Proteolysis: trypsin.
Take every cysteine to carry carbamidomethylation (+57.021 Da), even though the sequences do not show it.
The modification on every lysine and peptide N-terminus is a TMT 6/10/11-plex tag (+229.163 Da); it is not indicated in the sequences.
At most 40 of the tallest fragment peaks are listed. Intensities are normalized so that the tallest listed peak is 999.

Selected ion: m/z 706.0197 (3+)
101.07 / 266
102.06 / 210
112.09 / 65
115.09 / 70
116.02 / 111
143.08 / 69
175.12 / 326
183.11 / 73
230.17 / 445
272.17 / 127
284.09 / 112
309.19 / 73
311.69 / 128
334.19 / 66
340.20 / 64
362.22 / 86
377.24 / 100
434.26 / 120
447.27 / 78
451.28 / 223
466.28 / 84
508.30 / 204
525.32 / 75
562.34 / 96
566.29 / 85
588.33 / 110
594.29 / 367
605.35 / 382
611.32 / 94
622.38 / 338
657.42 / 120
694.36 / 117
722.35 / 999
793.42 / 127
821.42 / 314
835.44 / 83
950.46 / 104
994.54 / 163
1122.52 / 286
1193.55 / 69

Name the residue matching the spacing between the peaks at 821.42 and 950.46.
The two peaks differ by 129.04; this matches glutamate (E), residue mass 129.04.

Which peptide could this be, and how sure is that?
FGCQVEGDAAETPPRPR (very high)

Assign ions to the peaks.
Imm-Q at 101.07, Imm-E at 102.06, Imm-R-NH3 at 112.09, internal-AA-CO at 115.09, internal-AA at 143.08, y1 at 175.12, tag ion at 230.17, y2 at 272.17, y5 2+ at 311.69, y6 2+ at 362.22, b1 at 377.24, b2 at 434.26, y4-NH3 at 508.30, y4 at 525.32, a3 at 566.29, b3 at 594.29, y5-NH3 at 605.35, y5 at 622.38, a4 at 694.36, b4 at 722.35, a5 at 793.42, b5 at 821.42, y7-NH3 at 835.44, b6 at 950.46, y9 at 994.54, b8 at 1122.52, b9 at 1193.55

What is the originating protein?
Dual specificity mitogen-activated protein kinase kinase 1 (MAP2K1, Q02750), residues 275 to 291.

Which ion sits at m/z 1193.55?
The signal at m/z 1193.55 is annotated b9: the first 9 residues (FGCQVEGDA), charge 1+.

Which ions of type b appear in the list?
b1, b2, b3, b4, b5, b6, b8 and b9.